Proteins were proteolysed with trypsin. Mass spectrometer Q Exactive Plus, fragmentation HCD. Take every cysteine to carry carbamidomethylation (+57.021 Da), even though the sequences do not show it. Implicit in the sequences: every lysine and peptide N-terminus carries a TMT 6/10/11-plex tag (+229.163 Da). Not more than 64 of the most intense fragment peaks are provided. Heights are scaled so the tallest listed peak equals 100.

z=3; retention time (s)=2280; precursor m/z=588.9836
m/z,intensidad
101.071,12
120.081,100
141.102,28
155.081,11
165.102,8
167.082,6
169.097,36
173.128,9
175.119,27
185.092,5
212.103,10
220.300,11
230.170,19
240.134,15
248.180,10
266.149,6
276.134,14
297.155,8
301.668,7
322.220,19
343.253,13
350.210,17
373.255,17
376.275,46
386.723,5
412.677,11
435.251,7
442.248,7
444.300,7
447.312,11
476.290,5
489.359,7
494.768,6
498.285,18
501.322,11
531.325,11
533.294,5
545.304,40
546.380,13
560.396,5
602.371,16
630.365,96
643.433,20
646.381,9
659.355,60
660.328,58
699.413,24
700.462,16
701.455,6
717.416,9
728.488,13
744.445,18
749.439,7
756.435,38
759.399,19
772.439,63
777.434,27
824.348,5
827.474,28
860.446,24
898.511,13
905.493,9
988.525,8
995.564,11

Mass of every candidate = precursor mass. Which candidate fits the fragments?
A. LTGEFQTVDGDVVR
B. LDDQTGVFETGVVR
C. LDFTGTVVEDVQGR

The peptide is LTGEFQTVDGDVVR (A). Looking at matched b and y ions, we get 12 for A, 4 for B and 2 for C.

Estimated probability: 0.99
Peak annotations: 120.081: F immonium, 630.365: b4, 660.328: y6, 545.304: y5, 777.434: b5, 175.119: y1, 860.446: y8, 759.399: y7, 230.170: whole tag, 373.255: y3, 602.371: a4, 343.253: b1, 101.071: Q immonium, 501.322: b3, 905.493: b6, 444.300: b2, 749.439: a5